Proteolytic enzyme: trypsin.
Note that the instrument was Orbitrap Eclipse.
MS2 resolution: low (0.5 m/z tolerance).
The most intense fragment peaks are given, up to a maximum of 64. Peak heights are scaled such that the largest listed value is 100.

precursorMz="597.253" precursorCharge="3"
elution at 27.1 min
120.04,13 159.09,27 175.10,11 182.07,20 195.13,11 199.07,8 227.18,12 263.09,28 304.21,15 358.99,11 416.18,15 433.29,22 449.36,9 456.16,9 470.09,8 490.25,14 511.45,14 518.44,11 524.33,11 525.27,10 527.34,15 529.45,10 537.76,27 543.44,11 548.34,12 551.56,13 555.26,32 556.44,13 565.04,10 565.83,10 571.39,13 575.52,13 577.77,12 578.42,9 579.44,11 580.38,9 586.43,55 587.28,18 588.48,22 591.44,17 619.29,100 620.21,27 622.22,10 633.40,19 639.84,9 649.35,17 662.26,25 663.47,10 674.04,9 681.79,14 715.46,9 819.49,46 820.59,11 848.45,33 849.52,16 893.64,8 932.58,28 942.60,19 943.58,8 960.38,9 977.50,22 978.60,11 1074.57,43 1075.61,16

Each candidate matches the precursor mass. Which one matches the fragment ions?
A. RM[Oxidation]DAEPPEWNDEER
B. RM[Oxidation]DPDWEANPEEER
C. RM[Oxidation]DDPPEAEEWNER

Answer: A

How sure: 0.99
Interpreted peaks:
- imm(W), 159.09
- y1, 175.10
- y2 or b2, 304.21
- y3, 433.29
- b4, 490.25
- y8 2+, 537.76
- y4, 548.34
- b9 2+, 565.04
- y9 2+, 586.43
- b5, 619.29
- b5 isotope, 620.21
- y5, 662.26
- y6, 848.45
- y6 isotope, 849.52
- b8, 942.60
- b8 isotope, 943.58
- y7, 977.50
- y7 isotope, 978.60
- y8, 1074.57
- y8 isotope, 1075.61